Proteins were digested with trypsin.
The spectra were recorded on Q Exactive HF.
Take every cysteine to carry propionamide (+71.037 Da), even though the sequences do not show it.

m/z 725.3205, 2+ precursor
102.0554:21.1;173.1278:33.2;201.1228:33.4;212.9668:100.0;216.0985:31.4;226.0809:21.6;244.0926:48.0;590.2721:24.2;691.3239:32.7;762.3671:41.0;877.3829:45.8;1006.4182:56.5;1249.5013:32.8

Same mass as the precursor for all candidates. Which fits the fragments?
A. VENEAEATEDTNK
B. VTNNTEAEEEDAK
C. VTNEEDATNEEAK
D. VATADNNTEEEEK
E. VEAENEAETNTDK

Option C. Matching b and y ions: 0 for A, 2 for B, 7 for C, 0 for D and 0 for E.

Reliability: very high
Peak annotations:
y9: 1006.4182
int. NE: 244.0926
y8: 877.3829
y7: 762.3671
b2: 201.1228
a2: 173.1278
y11: 1249.5013
y6: 691.3239
int. TN: 216.0985
y5: 590.2721
int. NE-H2O: 226.0809
imm(E): 102.0554